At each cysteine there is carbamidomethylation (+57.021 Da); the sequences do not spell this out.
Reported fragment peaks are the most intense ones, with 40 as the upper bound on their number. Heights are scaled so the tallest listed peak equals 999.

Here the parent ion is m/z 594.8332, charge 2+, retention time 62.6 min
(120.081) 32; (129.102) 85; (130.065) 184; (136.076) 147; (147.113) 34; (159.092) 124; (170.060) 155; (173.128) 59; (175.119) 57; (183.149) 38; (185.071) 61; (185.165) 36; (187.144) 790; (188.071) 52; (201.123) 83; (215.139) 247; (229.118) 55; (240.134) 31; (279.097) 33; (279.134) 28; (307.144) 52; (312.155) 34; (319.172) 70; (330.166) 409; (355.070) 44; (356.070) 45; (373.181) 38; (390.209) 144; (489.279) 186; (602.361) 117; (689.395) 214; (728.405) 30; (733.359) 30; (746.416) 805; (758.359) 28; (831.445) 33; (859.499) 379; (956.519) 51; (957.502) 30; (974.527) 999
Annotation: 974.527 -> y10; 746.416 -> y8; 187.144 -> a2; 330.166 -> b3; 859.499 -> y9; 215.139 -> b2; 689.395 -> y7; 489.279 -> y5; 390.209 -> y4; 602.361 -> y6; 201.123 -> int. SL; 319.172 -> y3; 173.128 -> int. SL-CO; 175.119 -> y1; 229.118 -> int. LD; 956.519 -> y10-H2O; 373.181 -> y4-NH3; 312.155 -> b3-H2O; 728.405 -> y8-H2O; 957.502 -> y10-NH3
Possible peptides:
1. TLDLGSLVAGSR: 99%
PTMs: none
Molecular formula: C50H89N15O18
Theoretical neutral mass: 1187.6510 Da
Precursor mass error: +0.7 ppm
Intensity explained: 79%
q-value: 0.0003
Measured neutral mass: 1187.652 Da

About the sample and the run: The proteins were cleaved with trypsin. Fragmentation by HCD; spectra measured on Q Exactive.